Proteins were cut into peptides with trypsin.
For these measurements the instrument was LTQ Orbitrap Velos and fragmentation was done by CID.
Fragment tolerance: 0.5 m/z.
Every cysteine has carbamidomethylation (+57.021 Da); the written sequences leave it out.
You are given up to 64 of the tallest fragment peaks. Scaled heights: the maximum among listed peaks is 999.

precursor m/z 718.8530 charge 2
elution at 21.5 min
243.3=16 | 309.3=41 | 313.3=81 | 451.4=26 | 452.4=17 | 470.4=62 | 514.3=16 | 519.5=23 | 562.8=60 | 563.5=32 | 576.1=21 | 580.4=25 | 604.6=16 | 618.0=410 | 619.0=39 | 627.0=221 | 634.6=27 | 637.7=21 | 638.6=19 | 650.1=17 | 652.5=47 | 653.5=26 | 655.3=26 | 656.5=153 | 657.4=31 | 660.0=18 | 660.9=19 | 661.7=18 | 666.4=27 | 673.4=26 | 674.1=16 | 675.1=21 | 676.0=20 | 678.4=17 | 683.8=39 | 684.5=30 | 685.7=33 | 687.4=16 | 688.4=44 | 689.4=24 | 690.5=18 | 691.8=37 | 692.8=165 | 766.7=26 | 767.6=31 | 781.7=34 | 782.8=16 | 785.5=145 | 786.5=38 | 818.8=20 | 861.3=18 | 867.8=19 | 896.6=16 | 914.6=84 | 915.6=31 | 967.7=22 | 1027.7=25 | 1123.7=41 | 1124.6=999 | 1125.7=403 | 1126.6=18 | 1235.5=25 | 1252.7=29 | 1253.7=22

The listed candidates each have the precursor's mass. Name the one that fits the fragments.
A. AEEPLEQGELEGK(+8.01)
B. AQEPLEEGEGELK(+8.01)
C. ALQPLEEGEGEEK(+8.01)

ALQPLEEGEGEEK(+8.01), choice C.

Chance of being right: 0.99
Assignments: 470.4 (y4), 656.5 (y6), 785.5 (y7), 914.6 (y8), 1027.7 (y9), 1124.6 (y10), 1252.7 (y11), 627.0 (y11²⁺), 313.3 (b3), 652.5 (b6), 967.7 (b9), 767.6 (y7-H2O), 618.0 (y11-H2O²⁺), 634.6 (b6-H2O), 653.5 (b6+i), 657.4 (y6+i), 786.5 (y7+i), 915.6 (y8+i), 1125.7 (y10+i), 1253.7 (y11+i)